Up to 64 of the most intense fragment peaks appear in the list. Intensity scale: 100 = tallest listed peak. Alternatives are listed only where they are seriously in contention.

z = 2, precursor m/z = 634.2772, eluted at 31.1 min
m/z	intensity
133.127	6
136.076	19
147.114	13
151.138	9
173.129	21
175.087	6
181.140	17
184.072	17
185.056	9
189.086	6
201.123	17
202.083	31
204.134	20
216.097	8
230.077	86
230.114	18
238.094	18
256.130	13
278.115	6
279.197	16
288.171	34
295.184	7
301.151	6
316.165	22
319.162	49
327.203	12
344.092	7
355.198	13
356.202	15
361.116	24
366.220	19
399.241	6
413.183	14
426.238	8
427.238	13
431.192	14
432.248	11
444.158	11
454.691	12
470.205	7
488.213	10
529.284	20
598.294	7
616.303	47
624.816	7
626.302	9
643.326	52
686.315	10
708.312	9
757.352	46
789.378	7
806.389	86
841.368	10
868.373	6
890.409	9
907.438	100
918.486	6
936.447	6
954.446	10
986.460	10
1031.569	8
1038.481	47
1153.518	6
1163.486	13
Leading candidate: NDMTYNYANR(+6.02) 99%
Mods: a heavy SILAC label on R10 | Elemental formula: C46[13C]6H76N16O19S | Calculated mass: 1266.5395 Da | Mass error: +0.3 ppm | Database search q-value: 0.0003 | Protein match: AT-rich interactive domain-containing protein 1A (ARID1A, O14497) | Residues: 1502-1511 | Protein's organism: Homo sapiens | Stretches of unproven order: none
Assignments:
y7 907.438
b2 230.077
y6 806.389
y5 643.326
y8 1038.481
a2 202.083
b3 361.116
y4 529.284
imm(Y) 136.076
y3 366.220
y1 181.140
b4-18 444.158
y7-17 890.409
y5-17 626.302
y2 295.184
b3-17 344.092
YN internal 278.115
y9 1153.518

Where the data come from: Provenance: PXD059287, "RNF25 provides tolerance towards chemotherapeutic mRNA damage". The sample derives from Homo sapiens. Recorded for this sample: strain: HAP1; material: cells; dose: 5 µM; time: 4 hours; extract: diGly (ubiquitin remnant) peptide enrichment. The sample was digested using trypsin. Mass spectrometer: Q Exactive Plus. Fragmentation method: HCD.